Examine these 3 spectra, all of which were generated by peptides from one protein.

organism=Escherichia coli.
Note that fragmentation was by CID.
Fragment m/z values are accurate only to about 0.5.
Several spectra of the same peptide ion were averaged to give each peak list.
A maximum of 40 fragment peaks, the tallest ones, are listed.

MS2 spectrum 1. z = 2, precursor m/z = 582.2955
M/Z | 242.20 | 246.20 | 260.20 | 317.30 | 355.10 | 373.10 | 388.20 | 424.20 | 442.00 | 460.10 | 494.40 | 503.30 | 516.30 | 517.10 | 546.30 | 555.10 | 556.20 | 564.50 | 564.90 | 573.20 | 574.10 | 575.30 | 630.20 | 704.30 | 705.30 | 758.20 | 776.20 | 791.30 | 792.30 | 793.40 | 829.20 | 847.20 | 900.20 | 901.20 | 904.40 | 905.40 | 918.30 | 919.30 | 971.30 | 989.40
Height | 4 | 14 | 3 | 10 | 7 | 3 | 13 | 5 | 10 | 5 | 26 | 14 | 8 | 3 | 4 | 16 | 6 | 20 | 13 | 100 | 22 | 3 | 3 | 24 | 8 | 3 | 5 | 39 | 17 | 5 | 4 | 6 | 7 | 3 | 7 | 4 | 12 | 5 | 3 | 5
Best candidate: SATLSMGQAAAR, probability 99%
Labelled peaks: 242.20 (b3-H2O), 246.20 (y2), 260.20 (b3), 317.30 (y3), 355.10 (b4-H2O), 373.10 (b4), 388.20 (y4), 442.00 (b5-H2O), 460.10 (b5), 494.40 (y10-H2O++), 503.30 (y10++), 516.30 (y5), 630.20 (b7-H2O), 704.30 (y7), 705.30 (y7 iso1), 758.20 (b8-H2O), 776.20 (b8), 791.30 (y8), 792.30 (y8 iso1), 829.20 (b9-H2O), 847.20 (b9), 904.40 (y9), 905.40 (y9 iso1), 918.30 (b10), 919.30 (b10 iso1), 971.30 (b11-H2O), 989.40 (b11)

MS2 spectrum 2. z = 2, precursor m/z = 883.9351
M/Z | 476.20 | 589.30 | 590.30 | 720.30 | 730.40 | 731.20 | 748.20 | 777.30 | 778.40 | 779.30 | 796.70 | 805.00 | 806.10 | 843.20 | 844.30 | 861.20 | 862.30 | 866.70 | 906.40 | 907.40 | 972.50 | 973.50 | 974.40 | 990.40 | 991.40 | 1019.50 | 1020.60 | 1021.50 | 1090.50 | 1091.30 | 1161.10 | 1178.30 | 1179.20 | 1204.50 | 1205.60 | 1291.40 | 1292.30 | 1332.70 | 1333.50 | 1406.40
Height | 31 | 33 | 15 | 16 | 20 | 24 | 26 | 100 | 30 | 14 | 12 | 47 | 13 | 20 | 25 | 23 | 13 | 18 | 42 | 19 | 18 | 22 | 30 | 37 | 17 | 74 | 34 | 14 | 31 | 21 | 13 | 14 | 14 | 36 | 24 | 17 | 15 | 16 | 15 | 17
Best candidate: SAFEQNALEGMLDTLK, probability 99%
Labelled peaks: 476.20 (y4), 589.30 (y5), 590.30 (y5 iso1), 720.30 (y6), 731.20 (b7-NH3), 748.20 (b7), 777.30 (y7), 778.40 (y7 iso1), 805.00 (y14++), 844.30 (b8-NH3), 861.20 (b8), 862.30 (b8 iso1), 906.40 (y8), 907.40 (y8 iso1), 990.40 (b9), 991.40 (b9 iso1), 1019.50 (y9), 1020.60 (y9 iso1), 1090.50 (y10), 1091.30 (y10 iso1), 1178.30 (b11), 1204.50 (y11), 1205.60 (y11 iso1), 1291.40 (b12), 1292.30 (b12 iso1), 1332.70 (y12), 1333.50 (y12 iso1)

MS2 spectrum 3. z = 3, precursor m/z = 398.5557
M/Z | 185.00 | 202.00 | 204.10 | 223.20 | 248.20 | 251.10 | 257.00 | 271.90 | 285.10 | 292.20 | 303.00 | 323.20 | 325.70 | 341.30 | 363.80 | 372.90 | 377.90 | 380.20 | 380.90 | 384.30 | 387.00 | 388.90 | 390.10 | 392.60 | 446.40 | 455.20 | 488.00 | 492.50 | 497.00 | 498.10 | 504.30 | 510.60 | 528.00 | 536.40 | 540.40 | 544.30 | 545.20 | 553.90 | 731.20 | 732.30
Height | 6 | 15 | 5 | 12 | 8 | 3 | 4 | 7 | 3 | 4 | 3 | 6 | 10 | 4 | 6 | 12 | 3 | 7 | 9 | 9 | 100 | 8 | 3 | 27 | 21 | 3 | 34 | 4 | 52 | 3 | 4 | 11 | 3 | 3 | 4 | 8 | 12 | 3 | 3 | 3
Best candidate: SNTFVAELKGK, probability 99%
Labelled peaks: 202.00 (b2), 204.10 (y2), 223.20 (y4++), 285.10 (b3-H2O), 303.00 (b3), 323.20 (y6++), 372.90 (y7++), 392.60 (p-H2O+++), 446.40 (y8++), 488.00 (y9-H2O++), 497.00 (y9++), 553.90 (y10++)

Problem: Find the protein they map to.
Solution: Malate dehydrogenase (mdh, P61889).

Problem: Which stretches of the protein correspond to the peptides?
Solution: SNTFVAELKGK (154-164), SATLSMGQAAAR (222-233), SAFEQNALEGMLDTLK (285-300).

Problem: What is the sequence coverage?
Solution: 39/312 residues (12%).